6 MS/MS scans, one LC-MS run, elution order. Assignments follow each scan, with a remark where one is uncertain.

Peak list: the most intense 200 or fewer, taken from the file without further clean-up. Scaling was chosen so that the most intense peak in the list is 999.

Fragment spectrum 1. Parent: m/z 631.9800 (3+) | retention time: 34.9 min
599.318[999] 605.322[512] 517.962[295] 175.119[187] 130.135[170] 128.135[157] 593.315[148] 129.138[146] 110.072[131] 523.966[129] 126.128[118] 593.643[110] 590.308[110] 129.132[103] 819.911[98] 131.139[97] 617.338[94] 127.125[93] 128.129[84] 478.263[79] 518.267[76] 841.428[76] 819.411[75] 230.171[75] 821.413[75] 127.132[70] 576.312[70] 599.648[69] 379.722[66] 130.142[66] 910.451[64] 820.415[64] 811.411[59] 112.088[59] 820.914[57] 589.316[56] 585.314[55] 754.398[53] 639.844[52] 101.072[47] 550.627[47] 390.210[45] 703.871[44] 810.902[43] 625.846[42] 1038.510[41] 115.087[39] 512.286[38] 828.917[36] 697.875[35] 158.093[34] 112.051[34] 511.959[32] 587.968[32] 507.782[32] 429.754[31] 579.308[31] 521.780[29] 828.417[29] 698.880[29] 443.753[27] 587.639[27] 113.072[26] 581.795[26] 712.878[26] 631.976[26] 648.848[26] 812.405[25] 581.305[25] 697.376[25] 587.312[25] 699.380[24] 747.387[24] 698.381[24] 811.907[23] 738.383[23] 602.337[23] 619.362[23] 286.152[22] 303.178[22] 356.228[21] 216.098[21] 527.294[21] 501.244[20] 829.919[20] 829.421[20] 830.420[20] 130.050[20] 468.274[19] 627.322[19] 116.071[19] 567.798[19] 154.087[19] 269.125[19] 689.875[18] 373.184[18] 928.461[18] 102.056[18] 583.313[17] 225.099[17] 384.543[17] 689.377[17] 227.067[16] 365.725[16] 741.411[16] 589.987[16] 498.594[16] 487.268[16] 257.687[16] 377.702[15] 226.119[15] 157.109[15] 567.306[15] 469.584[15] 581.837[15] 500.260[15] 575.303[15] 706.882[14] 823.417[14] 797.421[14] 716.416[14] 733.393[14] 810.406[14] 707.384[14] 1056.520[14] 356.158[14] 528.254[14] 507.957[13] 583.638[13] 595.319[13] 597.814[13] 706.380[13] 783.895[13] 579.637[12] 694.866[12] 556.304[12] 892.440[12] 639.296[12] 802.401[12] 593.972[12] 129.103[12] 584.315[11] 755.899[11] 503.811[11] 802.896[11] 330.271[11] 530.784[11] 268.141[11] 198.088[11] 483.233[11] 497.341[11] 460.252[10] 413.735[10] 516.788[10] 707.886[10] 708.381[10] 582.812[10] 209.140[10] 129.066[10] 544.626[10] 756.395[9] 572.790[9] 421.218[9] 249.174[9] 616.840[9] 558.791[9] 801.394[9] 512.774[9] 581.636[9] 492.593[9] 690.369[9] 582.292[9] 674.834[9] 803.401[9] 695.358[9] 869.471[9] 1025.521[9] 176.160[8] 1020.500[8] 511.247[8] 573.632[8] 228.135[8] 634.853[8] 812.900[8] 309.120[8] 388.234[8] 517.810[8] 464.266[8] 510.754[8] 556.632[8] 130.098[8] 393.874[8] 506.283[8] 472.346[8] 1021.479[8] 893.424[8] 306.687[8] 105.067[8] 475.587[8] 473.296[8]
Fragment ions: 175.119 y1, 303.178 y2, 390.210 y3, 518.267 y4, 617.338 y5, 754.398 y6, 377.702 y6++, 841.428 y7, 421.218 y7++, 602.337 b3, 379.722 b4++, 443.753 b5++, 639.296 b8++, 157.109 y1-H2O, 158.093 y1-NH3, 286.152 y2-NH3, 373.184 y3-NH3, 500.260 y4-H2O, 501.244 y4-NH3, 823.417 y7-H2O, 910.451 y8-H3PO4, 1038.510 y9-H3PO4, 597.814 y10-H3PO4++, 227.067 b2-H2O, 585.314 b3-NH3, 741.411 b4-NH3, 869.471 b5-NH3, 478.263 b6-H3PO4++, 521.780 b7-H3PO4++, 590.308 b8-H3PO4++, 639.844 b9-H3PO4++, 703.871 b10-H3PO4++, 747.387 b11-H3PO4++, 811.411 b12-H3PO4++, 102.056 a1, 599.318 p-H3PO4+++, 631.976 p+++, 198.088 internal-QS-H2O, 216.098 internal-QS, 225.099 internal-SH, 228.135 internal-VQ, 473.296 internal-DK(+229.16), 101.072 Q immonium, 110.072 H immonium, 112.088 R-NH3 immonium, 230.171 tag ion, 126.128 tag reporter, 127.125 tag reporter, 127.132 tag reporter, 128.129 tag reporter, 128.135 tag reporter, 129.132 tag reporter, 129.138 tag reporter, 130.135 tag reporter, 130.142 tag reporter, 131.139 tag reporter, 599.648 p-H3PO4+++ 13C, 811.907 b12-H3PO4++ 13C, 812.405 b12-H3PO4++ 13C2, 812.900 b12-H3PO4++ 13C3
Best candidate: (+42.01)-SDK(+229.16)RQS(+79.97)SHVQSQR
Confidence: moderate
Other candidates: (+42.01)-SDK(+229.16)RQSS(+79.97)HVQSQR, very weak; (+42.01)-S(+79.97)DK(+229.16)RQSSHVQSQR, very weak
Taxon: Mus musculus

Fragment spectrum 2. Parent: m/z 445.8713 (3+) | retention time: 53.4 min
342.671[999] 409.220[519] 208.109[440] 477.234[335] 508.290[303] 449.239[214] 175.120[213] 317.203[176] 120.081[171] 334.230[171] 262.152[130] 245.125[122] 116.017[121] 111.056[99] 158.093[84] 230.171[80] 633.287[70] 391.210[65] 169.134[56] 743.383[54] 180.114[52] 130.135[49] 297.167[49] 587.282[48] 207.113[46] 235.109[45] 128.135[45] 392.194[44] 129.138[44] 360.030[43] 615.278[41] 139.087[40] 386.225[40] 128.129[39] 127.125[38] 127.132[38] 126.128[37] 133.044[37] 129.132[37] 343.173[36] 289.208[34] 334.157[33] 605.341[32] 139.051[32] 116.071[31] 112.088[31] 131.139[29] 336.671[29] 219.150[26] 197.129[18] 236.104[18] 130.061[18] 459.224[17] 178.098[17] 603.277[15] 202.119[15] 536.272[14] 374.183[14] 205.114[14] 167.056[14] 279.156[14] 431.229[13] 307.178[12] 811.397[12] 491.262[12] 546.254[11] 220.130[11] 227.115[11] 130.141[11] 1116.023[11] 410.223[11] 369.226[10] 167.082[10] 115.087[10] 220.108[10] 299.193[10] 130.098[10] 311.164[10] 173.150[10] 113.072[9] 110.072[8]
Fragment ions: 175.120 y1, 262.152 y2, 409.220 y3, 205.114 y3++, 508.290 y4, 605.341 y5, 317.203 b1, 477.234 b2, 158.093 y1-NH3, 245.125 y2-NH3, 391.210 y3-H2O, 392.194 y3-NH3, 491.262 y4-NH3, 459.224 b2-H2O, 546.254 b3-H2O, 633.287 b4-H3PO4, 289.208 a1, 449.239 a2, 536.272 a3, 169.134 internal-PV-CO, 197.129 internal-PV, 207.113 internal-FS-CO, 235.109 internal-FS, 431.229 internal-PVFS, 112.088 R-NH3 immonium, 120.081 F immonium, 133.044 C(cam) immonium, 230.171 tag ion, 126.128 tag reporter, 127.125 tag reporter, 127.132 tag reporter, 128.129 tag reporter, 128.135 tag reporter, 129.132 tag reporter, 129.138 tag reporter, 130.135 tag reporter, 130.141 tag reporter, 131.139 tag reporter, 410.223 y3 13C
Best candidate: (+229.16)-SC(+57.02)SS(+79.97)PVFSR
Confidence: moderate
Other candidates: (+229.16)-SC(+57.02)S(+79.97)SPVFSR, very weak
Taxon: Mus musculus

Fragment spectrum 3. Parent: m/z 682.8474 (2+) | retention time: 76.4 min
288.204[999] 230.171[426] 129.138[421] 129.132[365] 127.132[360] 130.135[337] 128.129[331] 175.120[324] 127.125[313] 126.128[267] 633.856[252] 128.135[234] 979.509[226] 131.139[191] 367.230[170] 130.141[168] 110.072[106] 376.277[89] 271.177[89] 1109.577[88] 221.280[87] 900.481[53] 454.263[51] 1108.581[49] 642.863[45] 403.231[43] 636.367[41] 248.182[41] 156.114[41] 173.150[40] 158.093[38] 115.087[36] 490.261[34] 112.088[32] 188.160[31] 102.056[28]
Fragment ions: 175.120 y1, 288.204 y2, 403.231 y3, 367.230 b1, 454.263 b2, 158.093 y1-NH3, 271.177 y2-NH3, 900.481 y8-H3PO4, 636.367 b4-H3PO4, 979.509 b7-H3PO4, 490.261 b7-H3PO4++, 633.856 p-H3PO4++, 110.072 H immonium, 112.088 R-NH3 immonium, 230.171 tag ion, 126.128 tag reporter, 127.125 tag reporter, 127.132 tag reporter, 128.129 tag reporter, 128.135 tag reporter, 129.132 tag reporter, 129.138 tag reporter, 130.135 tag reporter, 130.141 tag reporter, 131.139 tag reporter
Best candidate: (+229.16)-HSLS(+79.97)LDDIR
Confidence: strong
Modifications: a TMT 6/10/11-plex tag on the N-terminus and phosphorylation on S4
Molecular formula: C52[13C]4H95N15[15N]O21P
Taxon: Mus musculus
Order not shown by the fragments: L3-D6

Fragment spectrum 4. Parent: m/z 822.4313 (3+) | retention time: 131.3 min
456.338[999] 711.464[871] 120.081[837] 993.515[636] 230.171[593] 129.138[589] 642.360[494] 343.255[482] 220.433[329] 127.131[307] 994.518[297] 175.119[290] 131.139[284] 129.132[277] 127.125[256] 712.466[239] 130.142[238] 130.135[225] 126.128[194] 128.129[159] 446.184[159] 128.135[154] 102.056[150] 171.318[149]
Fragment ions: 175.119 y1, 642.360 y6, 343.255 b1, 456.338 b2, 711.464 b5, 993.515 y10-H3PO4, 102.056 E immonium, 120.081 F immonium, 230.171 tag ion, 126.128 tag reporter, 127.125 tag reporter, 127.131 tag reporter, 128.129 tag reporter, 128.135 tag reporter, 129.132 tag reporter, 129.138 tag reporter, 130.135 tag reporter, 130.142 tag reporter, 131.139 tag reporter, 712.466 b5 13C, 994.518 y10-H3PO4 13C
Best candidate: (+229.16)-LIPSAVATGTFSPNAS(+79.97)PGAEIR
Confidence: strong
Modifications: a TMT 6/10/11-plex tag on the N-terminus and phosphorylation on S16
Molecular formula: C103[13C]4H175N27[15N]O36P
Taxon: Mus musculus
Order not shown by the fragments: P3-A5, V6-S16, P17-I21

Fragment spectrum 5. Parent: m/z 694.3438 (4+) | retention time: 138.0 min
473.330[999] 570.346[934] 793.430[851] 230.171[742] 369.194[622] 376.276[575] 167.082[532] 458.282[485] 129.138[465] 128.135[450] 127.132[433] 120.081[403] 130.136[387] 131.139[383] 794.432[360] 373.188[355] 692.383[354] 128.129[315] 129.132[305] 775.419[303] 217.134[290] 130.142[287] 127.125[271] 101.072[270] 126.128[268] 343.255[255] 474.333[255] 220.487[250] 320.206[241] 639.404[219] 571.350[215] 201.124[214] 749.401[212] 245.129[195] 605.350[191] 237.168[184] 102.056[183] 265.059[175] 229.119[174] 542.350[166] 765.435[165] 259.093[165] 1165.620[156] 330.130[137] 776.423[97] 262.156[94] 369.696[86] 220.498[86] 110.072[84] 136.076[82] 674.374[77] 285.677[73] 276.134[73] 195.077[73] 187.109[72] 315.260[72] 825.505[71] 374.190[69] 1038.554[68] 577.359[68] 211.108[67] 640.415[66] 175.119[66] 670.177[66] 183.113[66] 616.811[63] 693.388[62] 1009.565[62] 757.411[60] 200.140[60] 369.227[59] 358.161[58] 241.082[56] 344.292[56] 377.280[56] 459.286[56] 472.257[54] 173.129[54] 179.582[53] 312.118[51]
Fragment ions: 376.276 y1, 473.330 y2, 237.168 y2++, 369.194 y4++, 343.255 b1, 458.282 b2, 605.350 b3, 692.383 b4, 793.430 b5, 1165.620 b8, 542.350 y3-H3PO4, 639.404 y4-H3PO4, 320.206 y4-H3PO4++, 825.505 y6-H3PO4, 674.374 b4-H2O, 775.419 b5-H2O, 315.260 a1, 577.359 a3, 765.435 a5, 187.109 internal-VS, 201.124 internal-VE-CO, 211.108 internal-VE-H2O, 217.134 internal-PF-CO, 229.119 internal-VE, 241.082 internal-EE-H2O, 245.129 internal-PF, 259.093 internal-EE, 265.059 internal-PS(+79.97), 276.134 internal-FQ, 330.130 internal-VDD, 358.161 internal-VEE, 373.188 internal-PFQ, 472.257 internal-PFQV, 101.072 Q immonium, 102.056 E immonium, 120.081 F immonium, 230.171 tag ion, 126.128 tag reporter, 127.125 tag reporter, 127.132 tag reporter, 128.129 tag reporter, 128.135 tag reporter, 129.132 tag reporter, 129.138 tag reporter, 130.136 tag reporter, 130.142 tag reporter, 131.139 tag reporter, 369.696 y4++ 13C, 374.190 internal-PFQ 13C, 377.280 y1 13C, 459.286 b2 13C, 474.333 y2 13C, 693.388 b4 13C, 776.423 b5-H2O 13C, 794.432 b5 13C
Best candidate: (+229.16)-IDFSTPFQVEEVDDVSPS(+79.97)PK(+229.16)
Confidence: very strong
Modifications: a TMT 6/10/11-plex tag on the N-terminus, phosphorylation on S18 and a TMT 6/10/11-plex tag on K20
Molecular formula: C116[13C]8H191N24[15N]2O43P
Taxon: Mus musculus
Order not shown by the fragments: P6-Q8, V9-S16, P17-S18

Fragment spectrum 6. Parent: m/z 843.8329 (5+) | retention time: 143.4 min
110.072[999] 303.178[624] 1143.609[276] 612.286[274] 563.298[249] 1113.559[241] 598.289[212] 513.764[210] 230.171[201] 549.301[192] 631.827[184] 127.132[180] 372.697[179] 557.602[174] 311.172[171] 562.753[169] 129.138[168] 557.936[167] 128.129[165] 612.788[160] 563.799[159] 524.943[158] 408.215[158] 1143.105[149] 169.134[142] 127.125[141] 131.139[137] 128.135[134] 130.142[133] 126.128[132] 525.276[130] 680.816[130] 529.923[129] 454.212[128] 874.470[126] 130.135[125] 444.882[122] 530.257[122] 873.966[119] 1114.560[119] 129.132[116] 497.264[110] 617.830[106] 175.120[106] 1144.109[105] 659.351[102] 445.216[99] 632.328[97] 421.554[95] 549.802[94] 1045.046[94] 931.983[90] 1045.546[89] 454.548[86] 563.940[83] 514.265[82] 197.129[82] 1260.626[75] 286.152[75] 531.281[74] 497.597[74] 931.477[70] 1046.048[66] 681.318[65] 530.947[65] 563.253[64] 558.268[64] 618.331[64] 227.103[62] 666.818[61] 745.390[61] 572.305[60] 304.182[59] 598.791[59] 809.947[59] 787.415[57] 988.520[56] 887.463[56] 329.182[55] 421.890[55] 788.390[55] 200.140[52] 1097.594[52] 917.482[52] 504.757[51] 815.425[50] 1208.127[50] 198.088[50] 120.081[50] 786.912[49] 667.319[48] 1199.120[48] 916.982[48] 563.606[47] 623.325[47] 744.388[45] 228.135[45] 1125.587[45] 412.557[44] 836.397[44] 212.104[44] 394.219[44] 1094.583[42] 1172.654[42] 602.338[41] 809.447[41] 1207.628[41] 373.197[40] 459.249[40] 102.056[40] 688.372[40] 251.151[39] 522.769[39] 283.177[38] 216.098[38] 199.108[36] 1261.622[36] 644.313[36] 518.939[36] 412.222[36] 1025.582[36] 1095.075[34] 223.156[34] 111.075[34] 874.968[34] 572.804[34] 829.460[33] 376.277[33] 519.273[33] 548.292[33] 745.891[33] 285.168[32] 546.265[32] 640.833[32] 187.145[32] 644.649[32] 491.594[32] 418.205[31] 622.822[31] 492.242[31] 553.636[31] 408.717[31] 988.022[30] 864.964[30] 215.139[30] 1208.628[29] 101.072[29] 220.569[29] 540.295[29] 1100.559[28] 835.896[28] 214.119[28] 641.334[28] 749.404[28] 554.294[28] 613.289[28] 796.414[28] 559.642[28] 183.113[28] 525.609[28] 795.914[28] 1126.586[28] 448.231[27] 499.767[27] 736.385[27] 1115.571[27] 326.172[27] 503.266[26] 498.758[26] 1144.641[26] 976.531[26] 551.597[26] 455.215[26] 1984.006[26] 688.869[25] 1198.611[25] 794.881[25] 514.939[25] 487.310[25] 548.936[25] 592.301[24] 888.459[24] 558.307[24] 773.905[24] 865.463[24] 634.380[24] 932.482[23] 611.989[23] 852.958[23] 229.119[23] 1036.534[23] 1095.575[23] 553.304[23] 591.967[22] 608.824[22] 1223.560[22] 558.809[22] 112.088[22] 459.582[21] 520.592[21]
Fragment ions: 175.120 y1, 303.178 y2, 418.205 y3, 546.265 y4, 659.351 y5, 788.390 y6, 887.463 y7, 1113.559 y9, 1260.626 y10, 809.447 y11++, 873.966 y12++, 931.477 y13++, 988.022 y14++, 1045.046 y15++, 1094.583 y16++, 1143.105 y17++, 1207.628 y18++, 251.151 b2++, 562.753 b8++, 1223.560 b9, 612.286 b9++, 680.816 b10++, 454.212 b10+++, 529.923 b12+++, 563.606 b13+++, 644.313 b15+++, 285.168 y2-H2O, 286.152 y2-NH3, 864.964 y12-H2O++, 1036.534 y15-NH3++, 1198.611 y18-H2O++, 1199.120 y18-NH3++, 329.182 b4-H3PO4++, 744.388 b5-H3PO4, 372.697 b5-H3PO4++, 815.425 b6-H3PO4, 408.215 b6-H3PO4++, 513.764 b8-H3PO4++, 1125.587 b9-H3PO4, 563.298 b9-H3PO4++, 631.827 b10-H3PO4++, 688.372 b11-H3PO4++, 745.390 b12-H3PO4++, 795.914 b13-H3PO4++, 835.896 b13-H2O++, 836.397 b13-NH3++, 916.982 b15-H3PO4++, 169.134 internal-PV-CO, 187.145 internal-TI-CO, 197.129 internal-PV, 198.088 internal-NT-H2O, 199.108 internal-EP-CO, 200.140 internal-IN-CO, 212.104 internal-PN, 214.119 internal-NV, 215.139 internal-TI, 216.098 internal-NT, 227.103 internal-EP, 228.135 internal-IN, 229.119 internal-ID, 311.172 internal-PNV, 326.172 internal-EPV, 448.231 internal-PNVH, 455.215 internal-PEVE, 487.310 internal-EK(+229.16), 602.338 internal-DEK(+229.16), 634.380 internal-EK(+229.16)F, 749.404 internal-DEK(+229.16)F, 101.072 Q immonium, 102.056 E immonium, 110.072 H immonium, 112.088 R-NH3 immonium, 120.081 F immonium, 230.171 tag ion, 126.128 tag reporter, 127.125 tag reporter, 127.132 tag reporter, 128.129 tag reporter, 128.135 tag reporter, 129.132 tag reporter, 129.138 tag reporter, 130.135 tag reporter, 130.142 tag reporter, 131.139 tag reporter, 111.075 H immonium 13C, 304.182 y2 13C, 373.197 b5-H3PO4++ 13C, 408.717 b6-H3PO4++ 13C, 454.548 b10+++ 13C, 514.265 b8-H3PO4++ 13C, 530.257 b12+++ 13C, 563.253 b8++ 13C, 563.799 b9-H3PO4++ 13C, 563.940 b13+++ 13C, 612.788 b9++ 13C, 613.289 b9++ 13C2, 632.328 b10-H3PO4++ 13C, 644.649 b15+++ 13C, 681.318 b10++ 13C, 688.869 b11-H3PO4++ 13C, 745.891 b12-H3PO4++ 13C, 796.414 b13-H3PO4++ 13C, 809.947 y11++ 13C, 865.463 y12-H2O++ 13C, 874.470 y12++ 13C, 874.968 y12++ 13C2, 888.459 y7 13C, 917.482 b15-H3PO4++ 13C, 931.983 y13++ 13C, 932.482 y13++ 13C2, 988.520 y14++ 13C, 1045.546 y15++ 13C, 1046.048 y15++ 13C2, 1095.075 y16++ 13C, 1095.575 y16++ 13C2, 1114.560 y9 13C, 1115.571 y9 13C2, 1126.586 b9-H3PO4 13C, 1143.609 y17++ 13C, 1144.109 y17++ 13C2, 1208.127 y18++ 13C, 1208.628 y18++ 13C2, 1261.622 y10 13C
Best candidate: (+229.16)-DRSS(+79.97)SAPNVHINTIEPVNIDEK(+229.16)FPEVELQDQR
Confidence: weak
Other candidates: (+229.16)-DRS(+79.97)SSAPNVHINTIEPVNIDEK(+229.16)FPEVELQDQR, very weak; (+229.16)-DRSSS(+79.97)APNVHINTIEPVNIDEK(+229.16)FPEVELQDQR, very weak
Taxon: Mus musculus

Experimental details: Taxonomy: Mus musculus. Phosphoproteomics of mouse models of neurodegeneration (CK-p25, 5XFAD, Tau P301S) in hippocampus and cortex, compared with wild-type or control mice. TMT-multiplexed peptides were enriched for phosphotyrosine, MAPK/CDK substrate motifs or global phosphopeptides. Sample details: method: TMT labelled, phosphopeptide enrichment, LC-MS/MS. Proteolysis: trypsin. The technique used to fragment the peptides was HCD.